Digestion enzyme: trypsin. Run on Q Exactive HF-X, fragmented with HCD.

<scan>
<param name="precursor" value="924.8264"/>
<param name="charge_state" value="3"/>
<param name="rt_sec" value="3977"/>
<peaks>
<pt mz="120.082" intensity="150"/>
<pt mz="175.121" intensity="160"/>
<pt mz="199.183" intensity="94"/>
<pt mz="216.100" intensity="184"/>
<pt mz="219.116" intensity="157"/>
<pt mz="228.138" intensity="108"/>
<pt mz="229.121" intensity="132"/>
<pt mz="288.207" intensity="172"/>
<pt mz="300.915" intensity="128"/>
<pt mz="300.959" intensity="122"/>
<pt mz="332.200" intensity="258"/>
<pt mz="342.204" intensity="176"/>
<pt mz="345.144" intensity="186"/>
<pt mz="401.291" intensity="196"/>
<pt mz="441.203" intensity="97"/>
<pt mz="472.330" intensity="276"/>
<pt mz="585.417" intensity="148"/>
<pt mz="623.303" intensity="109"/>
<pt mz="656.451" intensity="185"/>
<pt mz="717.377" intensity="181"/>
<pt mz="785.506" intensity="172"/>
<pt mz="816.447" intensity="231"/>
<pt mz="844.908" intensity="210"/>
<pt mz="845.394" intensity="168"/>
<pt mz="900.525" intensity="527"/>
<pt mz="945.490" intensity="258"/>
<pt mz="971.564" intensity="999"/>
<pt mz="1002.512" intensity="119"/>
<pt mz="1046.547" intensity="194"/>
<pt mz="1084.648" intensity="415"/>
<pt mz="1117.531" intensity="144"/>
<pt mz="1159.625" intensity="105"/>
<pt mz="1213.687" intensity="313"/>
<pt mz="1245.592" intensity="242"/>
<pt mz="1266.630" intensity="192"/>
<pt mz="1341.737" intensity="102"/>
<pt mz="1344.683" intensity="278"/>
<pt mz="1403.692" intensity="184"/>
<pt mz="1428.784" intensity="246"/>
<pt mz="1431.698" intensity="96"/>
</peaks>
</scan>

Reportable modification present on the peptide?
Yes, specifically deamidation on N10.

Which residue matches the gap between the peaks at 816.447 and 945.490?
The observed gap, 129.043, agrees with the residue mass of glutamate (E), 129.043.

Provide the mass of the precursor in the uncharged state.
The calculation (m/z − 1.00728) × 3 returns 2771.457 Da.

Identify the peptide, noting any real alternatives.
VRDFAQVEGN[+0.9840]GAVSQEIADEALALLR - 0.98

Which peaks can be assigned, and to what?
imm(F) (120.082); y1 (175.121); int. SQ (216.100); int. FA (219.116); int. QV (228.138); int. VE (229.121); y2 (288.207); int. SQE (345.144); y3 (401.291); y4 (472.330); y5 (585.417); b12++ (623.303); y6 (656.451); b6 (717.377); b7 (816.447); b16++ (844.908); y8 (900.525); b8 (945.490); y9 (971.564); b9 (1002.512); y10 (1084.648); b10 (1117.531); y11 (1213.687); b12 (1245.592); b13 (1344.683); y13 (1428.784); b14 (1431.698)

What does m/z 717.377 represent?
m/z 717.377 is labelled b6, which refers to the first 6 residues (VRDFAQ), charge 1+.

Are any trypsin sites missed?
The number of missed sites is 1: after R2.